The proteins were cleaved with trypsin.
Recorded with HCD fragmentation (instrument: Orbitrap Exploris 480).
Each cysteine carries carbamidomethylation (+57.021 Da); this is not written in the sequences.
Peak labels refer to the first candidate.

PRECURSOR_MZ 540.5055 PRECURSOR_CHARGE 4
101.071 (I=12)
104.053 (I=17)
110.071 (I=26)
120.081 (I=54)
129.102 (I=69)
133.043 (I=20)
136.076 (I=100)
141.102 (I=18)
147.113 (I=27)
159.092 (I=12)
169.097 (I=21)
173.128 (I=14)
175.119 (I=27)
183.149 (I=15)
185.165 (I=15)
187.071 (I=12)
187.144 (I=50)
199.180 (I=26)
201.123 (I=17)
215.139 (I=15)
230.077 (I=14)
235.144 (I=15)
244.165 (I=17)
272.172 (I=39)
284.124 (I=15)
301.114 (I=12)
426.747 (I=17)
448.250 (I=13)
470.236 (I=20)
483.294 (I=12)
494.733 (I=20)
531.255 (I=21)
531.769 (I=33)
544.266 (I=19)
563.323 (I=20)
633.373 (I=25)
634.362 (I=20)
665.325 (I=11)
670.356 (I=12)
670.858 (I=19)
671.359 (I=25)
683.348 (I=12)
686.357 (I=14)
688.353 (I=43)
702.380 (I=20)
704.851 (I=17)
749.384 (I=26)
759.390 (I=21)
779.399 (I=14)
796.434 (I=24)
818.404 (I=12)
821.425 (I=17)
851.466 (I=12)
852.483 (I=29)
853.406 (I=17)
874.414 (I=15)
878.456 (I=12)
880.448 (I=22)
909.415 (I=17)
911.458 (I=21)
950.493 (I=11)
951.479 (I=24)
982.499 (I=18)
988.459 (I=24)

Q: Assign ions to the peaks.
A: {"Imm-H": 110.071, "Imm-F": 120.081, "Imm-C(cam)": 133.043, "Imm-Y": 136.076, "y1": 175.119, "internal-NDA": 301.114, "y9^2": 494.733, "y10^2": 544.266, "b5": 563.323, "b6": 634.362, "y6": 688.353, "b7": 749.384, "y7": 759.390, "y8": 874.414, "b8": 909.415, "y9": 988.459}

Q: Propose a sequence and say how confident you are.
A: KLASYADCYVNDAFGTAHR
Confidence: 0.99

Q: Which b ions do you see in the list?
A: b5, b6, b7 and b8.

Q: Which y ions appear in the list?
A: y1, y6, y7, y8, y9 and y10.

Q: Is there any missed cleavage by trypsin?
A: Uncut after K1; total 1.

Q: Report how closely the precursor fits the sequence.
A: The m/z calculates to 540.5048, so the error is +1.3 ppm.